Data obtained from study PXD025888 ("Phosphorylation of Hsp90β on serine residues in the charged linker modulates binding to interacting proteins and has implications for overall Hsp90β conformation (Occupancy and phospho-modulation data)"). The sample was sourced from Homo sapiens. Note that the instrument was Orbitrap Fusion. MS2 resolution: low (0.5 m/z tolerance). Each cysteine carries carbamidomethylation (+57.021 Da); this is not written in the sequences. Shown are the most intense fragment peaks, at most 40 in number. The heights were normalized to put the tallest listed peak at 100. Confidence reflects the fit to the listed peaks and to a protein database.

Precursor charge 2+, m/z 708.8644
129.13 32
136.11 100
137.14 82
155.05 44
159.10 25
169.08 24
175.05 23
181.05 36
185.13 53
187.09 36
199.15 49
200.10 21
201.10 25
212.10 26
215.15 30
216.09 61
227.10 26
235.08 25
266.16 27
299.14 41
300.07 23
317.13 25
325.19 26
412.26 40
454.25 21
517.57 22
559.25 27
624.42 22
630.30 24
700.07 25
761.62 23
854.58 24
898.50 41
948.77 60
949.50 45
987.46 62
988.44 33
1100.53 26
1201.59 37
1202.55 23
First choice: SQTINNEAFSGIK(+8.01)
Confidence: confident, 99%
Alternatives: nothing close
Modifications: a heavy SILAC label on K13 | Theoretical neutral mass: 1415.7136 Da | Error: +0.5 ppm | Share of listed intensity explained: 35% | Cleavages seen: 8 of 12 | Protein: Tudor domain-containing protein 3 (TDRD3, Q9H7E2) | Position in protein: 458-470 | Species: Homo sapiens | Observed mass: 1415.714 Da
Peak annotations: {"155.05": "y1", "216.09": "b2", "299.14": "b3-18", "317.13": "b3", "325.19": "y3", "412.26": "y4", "559.25": "y5", "630.30": "y6", "700.07": "precursor-18^2", "987.46": "y9", "988.44": "y9 iso1", "1100.53": "y10", "1201.59": "y11", "1202.55": "y11 iso1"}